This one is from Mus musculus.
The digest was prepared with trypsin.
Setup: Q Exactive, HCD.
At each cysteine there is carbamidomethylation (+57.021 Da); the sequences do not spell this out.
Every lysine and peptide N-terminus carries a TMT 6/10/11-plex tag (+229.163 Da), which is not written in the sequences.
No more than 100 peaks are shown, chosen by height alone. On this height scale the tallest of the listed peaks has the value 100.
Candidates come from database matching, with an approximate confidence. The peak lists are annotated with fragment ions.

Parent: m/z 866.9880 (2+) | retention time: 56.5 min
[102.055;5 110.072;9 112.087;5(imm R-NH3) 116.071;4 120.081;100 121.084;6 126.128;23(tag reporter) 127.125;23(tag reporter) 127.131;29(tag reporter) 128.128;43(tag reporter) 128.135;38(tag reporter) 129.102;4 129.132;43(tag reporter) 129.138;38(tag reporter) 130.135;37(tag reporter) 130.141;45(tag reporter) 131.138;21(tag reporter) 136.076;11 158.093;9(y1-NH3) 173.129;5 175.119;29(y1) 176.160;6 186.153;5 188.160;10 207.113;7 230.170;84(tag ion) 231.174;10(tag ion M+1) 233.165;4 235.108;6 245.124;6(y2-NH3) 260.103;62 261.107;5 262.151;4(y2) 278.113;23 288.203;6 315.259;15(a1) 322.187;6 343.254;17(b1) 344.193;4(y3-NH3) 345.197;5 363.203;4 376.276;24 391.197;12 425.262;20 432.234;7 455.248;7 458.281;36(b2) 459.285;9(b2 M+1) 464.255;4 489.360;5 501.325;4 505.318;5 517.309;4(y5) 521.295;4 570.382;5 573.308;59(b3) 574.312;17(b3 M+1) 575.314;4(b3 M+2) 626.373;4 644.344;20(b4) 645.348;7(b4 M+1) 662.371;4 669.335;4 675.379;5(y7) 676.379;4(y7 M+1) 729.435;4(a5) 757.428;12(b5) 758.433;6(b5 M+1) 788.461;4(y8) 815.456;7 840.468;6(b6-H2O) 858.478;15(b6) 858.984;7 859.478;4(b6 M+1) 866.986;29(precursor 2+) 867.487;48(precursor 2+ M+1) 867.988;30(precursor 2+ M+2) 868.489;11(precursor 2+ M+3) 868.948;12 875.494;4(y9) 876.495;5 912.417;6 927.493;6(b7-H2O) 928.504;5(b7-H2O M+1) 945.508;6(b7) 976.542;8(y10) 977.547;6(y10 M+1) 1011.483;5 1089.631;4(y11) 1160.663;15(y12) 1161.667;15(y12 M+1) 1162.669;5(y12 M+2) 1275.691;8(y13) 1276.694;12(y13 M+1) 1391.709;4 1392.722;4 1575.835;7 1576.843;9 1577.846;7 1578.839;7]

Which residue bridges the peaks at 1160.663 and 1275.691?
The distance between the peaks is 115.028, which fits the residue mass of aspartate (D), 115.027.

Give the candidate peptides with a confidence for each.
LDDALTSISAGVVSR
ID confidence: 0.99

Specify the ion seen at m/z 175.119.
m/z 175.119 represents y1, namely the last residue (R), charge 1+.

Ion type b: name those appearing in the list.
b1, b2, b3, b4, b5, b6 and b7.